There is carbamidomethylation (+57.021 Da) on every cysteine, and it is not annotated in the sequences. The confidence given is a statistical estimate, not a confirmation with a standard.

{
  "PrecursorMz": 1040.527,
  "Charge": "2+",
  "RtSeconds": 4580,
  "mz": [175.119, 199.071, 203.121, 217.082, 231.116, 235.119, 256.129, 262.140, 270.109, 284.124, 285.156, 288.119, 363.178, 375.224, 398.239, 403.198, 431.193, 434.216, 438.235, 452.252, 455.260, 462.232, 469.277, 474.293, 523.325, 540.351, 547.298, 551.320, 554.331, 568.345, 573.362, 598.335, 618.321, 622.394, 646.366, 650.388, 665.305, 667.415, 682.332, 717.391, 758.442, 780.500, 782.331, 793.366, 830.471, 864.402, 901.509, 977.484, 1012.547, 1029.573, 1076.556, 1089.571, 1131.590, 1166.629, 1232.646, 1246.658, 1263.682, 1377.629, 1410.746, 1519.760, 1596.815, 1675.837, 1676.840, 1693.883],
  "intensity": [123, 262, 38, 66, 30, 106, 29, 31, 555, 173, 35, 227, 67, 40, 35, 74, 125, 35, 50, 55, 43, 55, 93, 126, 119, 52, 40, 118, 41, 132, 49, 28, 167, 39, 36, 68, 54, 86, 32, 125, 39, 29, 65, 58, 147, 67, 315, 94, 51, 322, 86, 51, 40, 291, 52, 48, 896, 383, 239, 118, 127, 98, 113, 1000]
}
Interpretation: DTAVPGEFPHQALVGVTADR
Estimated probability: 99%
Modified residues: none; Intensity explained: 72%; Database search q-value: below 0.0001
Peak labels:
y16 1693.88
y12 1263.68
b3-H2O 270.11
y10 1029.57
y9 901.51
y11 1166.63
b2-H2O 199.07
y13 1410.75
b3 288.12
int PGE 284.12
y6 618.32
y8 830.47
y15 1596.82
int PGEF 431.19
y7 717.39
y1 175.12
b15 1519.76
y16-NH3 1676.84
int PH 235.12
y16-H2O 1675.84
int PHQ 363.18
b2 217.08
y4 462.23
int PGEFPH 665.31
y10-NH3 1012.55
y12-NH3 1246.66
int PHQAL 547.30
int PHQALV 646.37
int PHQA 434.22
b13(2+) 682.33

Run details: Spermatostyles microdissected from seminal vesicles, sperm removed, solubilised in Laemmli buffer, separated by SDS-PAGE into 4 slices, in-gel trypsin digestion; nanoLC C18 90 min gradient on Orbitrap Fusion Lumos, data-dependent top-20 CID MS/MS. The sample: organism: Cuerna striata; material: spermatostyles (pooled from several males); extract: SDS-PAGE gel slice, in-gel tryptic digest; fraction: gel slice 3. Enzyme: trypsin. The instrument in this experiment was Orbitrap Fusion Lumos.